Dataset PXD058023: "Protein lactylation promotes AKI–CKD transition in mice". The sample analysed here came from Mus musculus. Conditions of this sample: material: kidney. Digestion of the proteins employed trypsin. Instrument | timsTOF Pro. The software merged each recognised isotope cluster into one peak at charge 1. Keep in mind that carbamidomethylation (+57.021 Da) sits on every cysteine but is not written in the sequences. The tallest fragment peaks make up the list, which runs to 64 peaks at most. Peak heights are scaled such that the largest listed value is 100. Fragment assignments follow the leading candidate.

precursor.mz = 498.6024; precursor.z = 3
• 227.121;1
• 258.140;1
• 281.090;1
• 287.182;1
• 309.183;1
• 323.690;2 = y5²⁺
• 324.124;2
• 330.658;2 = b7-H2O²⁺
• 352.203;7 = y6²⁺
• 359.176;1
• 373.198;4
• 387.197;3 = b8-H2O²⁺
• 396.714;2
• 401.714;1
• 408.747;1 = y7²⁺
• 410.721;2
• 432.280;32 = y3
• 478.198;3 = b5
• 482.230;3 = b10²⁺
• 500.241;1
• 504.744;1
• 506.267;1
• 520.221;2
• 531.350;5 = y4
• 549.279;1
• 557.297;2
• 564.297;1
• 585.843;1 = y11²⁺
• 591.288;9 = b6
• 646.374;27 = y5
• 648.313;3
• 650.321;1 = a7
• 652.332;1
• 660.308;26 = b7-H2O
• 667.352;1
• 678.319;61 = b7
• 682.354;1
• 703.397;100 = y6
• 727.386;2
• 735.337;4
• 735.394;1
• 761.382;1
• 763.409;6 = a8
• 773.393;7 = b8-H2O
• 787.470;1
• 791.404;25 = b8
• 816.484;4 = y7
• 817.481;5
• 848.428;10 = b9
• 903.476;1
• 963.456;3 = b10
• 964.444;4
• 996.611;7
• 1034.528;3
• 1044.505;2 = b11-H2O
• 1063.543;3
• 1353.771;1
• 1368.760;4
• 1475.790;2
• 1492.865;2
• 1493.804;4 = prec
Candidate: GEHPGLSIGDVAK[+86.0368]K [85%]
Modified residues: hydroxyisobutyrylation on K13; Elemental formula: C65H108N18O22; Theoretical neutral mass: 1492.7886 Da; Precursor mass error: -2.1 ppm; Intensity explained: 82%; Bond coverage: 8 of 13; Measured neutral mass: 1492.785 Da